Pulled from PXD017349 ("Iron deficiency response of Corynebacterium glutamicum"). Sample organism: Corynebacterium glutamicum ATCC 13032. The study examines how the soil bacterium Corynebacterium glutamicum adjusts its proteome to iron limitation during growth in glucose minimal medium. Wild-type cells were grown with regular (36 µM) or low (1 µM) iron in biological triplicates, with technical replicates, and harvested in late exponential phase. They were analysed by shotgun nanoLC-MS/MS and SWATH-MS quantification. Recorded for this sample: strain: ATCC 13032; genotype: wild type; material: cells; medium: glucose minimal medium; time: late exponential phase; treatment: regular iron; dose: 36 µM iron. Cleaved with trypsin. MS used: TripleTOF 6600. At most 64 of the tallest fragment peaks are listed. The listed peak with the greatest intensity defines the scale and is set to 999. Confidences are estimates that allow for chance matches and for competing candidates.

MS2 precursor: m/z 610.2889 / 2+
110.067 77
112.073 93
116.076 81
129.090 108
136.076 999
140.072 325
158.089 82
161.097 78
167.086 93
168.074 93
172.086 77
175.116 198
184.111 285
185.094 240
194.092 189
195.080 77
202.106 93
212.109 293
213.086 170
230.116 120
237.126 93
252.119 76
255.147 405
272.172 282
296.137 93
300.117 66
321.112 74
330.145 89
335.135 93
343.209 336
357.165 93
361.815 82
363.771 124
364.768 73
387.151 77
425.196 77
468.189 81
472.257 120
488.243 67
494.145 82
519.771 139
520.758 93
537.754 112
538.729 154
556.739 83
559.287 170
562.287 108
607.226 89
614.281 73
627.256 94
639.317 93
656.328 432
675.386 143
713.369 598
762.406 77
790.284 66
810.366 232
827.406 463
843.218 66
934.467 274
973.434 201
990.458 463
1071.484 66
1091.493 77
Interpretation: QTYNGPSEAPR 99%
Modified residues: none | Chemical formula: C51H78N16O19 | Cleavages seen: 10 of 10 | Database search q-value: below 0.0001 | Observed mass: 1218.563 Da | Order taken from the database: none
Ions assigned: 175.12: y1; 272.17: y2; 343.21: y3; 472.26: y4; 559.29: y5; 656.33: y6; 713.37: y7; 827.41: y8; 990.46: y9; 1091.49: y10; 230.12: b2; 255.15: y2-NH3; 639.32: y6-NH3; 810.37: y8-NH3; 973.43: y9-NH3; 537.75: y10-NH3^2; 213.09: b2-NH3; 185.09: int PS; 335.14: int YNG; 136.08: imm(Y)